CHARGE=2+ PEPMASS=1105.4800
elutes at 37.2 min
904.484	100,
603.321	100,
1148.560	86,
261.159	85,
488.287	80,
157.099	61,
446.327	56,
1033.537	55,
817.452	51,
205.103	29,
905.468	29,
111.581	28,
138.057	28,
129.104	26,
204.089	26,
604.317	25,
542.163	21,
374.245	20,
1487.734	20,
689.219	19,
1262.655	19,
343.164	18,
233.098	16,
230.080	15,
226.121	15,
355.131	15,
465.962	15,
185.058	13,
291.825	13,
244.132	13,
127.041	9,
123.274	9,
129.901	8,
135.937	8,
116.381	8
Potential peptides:
1. TMDDNEENLDESTIDNLNK - 90%
Calculated mass: 2208.9329 Da
Intensity explained: 63%
From protein: Glutaminyl-peptide cyclotransferase (QPCT, Q16769)
Observed mass: 2208.945 Da
Fragment matches:
129.104  y1-H2O
205.103  a2
230.080  DN internal
233.098  b2
244.132  y2-NH3
261.159  y2
343.164  NLD internal
374.245  y3
488.287  y4
603.321  y5
689.219  b6-NH3
817.452  y7
904.484  y8
1033.537  y9
1148.560  y10

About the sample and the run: The sample was taken from Homo sapiens. Fragmented using HCD.